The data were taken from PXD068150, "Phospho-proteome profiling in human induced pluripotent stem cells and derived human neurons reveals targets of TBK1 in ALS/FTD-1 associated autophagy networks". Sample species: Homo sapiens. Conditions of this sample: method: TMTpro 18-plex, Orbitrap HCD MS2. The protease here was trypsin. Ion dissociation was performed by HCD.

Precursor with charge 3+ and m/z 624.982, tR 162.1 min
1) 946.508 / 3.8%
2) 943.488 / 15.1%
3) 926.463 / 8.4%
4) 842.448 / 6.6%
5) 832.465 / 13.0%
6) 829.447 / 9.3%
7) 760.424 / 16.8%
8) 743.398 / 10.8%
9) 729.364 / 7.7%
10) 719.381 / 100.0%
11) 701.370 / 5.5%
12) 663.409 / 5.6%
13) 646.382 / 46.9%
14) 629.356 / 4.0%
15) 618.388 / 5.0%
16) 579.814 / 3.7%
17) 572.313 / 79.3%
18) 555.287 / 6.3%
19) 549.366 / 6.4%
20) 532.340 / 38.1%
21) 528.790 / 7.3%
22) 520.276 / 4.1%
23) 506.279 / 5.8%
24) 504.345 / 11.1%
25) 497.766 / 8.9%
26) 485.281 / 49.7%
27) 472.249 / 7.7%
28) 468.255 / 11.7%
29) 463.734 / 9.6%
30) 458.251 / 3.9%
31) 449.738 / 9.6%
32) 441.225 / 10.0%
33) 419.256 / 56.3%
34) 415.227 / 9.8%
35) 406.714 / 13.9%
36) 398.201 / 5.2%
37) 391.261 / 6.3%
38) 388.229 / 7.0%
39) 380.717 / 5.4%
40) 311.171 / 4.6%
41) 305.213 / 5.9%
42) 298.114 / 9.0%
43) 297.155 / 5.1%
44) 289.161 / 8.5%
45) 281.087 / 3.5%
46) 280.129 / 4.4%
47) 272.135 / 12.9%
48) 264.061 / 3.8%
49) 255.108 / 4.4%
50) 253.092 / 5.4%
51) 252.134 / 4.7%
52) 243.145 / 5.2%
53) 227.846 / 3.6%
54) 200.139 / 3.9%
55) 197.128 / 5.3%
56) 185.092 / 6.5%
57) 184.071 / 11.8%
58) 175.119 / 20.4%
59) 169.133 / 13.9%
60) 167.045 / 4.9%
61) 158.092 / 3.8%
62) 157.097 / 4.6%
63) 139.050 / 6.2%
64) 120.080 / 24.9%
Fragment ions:
175.119 y1
289.161 y2
388.229 y3
485.281 y4
243.145 y4++
572.313 y5
719.381 y6
832.465 y7
946.508 y8
419.256 b1
532.340 b2
646.382 b3
760.424 b4
158.092 y1-NH3
272.135 y2-NH3
468.255 y4-NH3
555.287 y5-NH3
701.370 y6-H2O
629.356 b3-NH3
743.398 b4-NH3
829.447 b5-H3PO4
943.488 b6-H3PO4
391.261 a1
504.345 a2
618.388 a3
157.097 int SP-CO
169.133 int PV-CO
185.092 int SP
197.128 int PV
311.171 int PVN
398.201 int SPVN
120.080 imm. F
305.213 intact tag
Putative peptide: [TMTpro]-NLNNS[Phospho]NLFSPVNR
Confidence: 0.99
Molecular formula: C71[13C]7H127N22[15N]2O27P; Backbone bonds with an ion: 12 of 12; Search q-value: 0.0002; Organism: Homo sapiens; Precursor neutral mass: 1871.924 Da; Stretches of unproven order: none